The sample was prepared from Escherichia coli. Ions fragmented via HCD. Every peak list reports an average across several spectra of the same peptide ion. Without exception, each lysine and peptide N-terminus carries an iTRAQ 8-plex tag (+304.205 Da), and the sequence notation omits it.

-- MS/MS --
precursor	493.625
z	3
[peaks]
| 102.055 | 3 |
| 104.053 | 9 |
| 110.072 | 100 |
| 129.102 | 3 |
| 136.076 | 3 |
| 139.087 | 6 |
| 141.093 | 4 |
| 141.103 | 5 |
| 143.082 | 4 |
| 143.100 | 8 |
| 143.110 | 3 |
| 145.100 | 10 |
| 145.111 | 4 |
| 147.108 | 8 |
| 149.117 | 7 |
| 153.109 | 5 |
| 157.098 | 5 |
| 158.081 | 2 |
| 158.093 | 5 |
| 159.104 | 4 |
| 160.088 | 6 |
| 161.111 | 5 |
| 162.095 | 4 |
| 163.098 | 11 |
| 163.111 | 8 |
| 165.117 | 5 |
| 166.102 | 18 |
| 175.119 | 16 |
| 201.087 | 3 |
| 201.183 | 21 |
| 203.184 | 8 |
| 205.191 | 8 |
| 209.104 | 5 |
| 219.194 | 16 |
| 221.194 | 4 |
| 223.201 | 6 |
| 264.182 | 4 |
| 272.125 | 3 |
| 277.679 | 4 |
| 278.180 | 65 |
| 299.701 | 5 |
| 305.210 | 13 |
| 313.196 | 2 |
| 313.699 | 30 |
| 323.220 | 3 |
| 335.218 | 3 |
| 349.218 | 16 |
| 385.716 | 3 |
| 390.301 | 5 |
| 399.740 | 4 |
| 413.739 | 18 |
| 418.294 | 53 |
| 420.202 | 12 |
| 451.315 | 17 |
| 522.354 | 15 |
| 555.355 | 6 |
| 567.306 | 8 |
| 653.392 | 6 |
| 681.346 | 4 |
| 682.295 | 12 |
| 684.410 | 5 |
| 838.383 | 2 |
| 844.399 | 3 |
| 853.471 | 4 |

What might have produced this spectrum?
IHAAEMAK
Posterior probability: 0.99

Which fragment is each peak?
[(102.06, "imm(E)"), (104.05, "imm(M)"), (110.07, "imm(H)"), (143.08, "internal AA"), (201.09, "internal AE"), (209.10, "internal HA"), (272.13, "internal AAE"), (278.18, "b2(2+)"), (305.21, "whole tag"), (313.70, "b3(2+)"), (349.22, "b4(2+)"), (390.30, "a1"), (413.74, "b5(2+)"), (418.29, "b1"), (451.32, "y1"), (522.35, "y2"), (555.36, "b2"), (653.39, "y3"), (853.47, "y5")]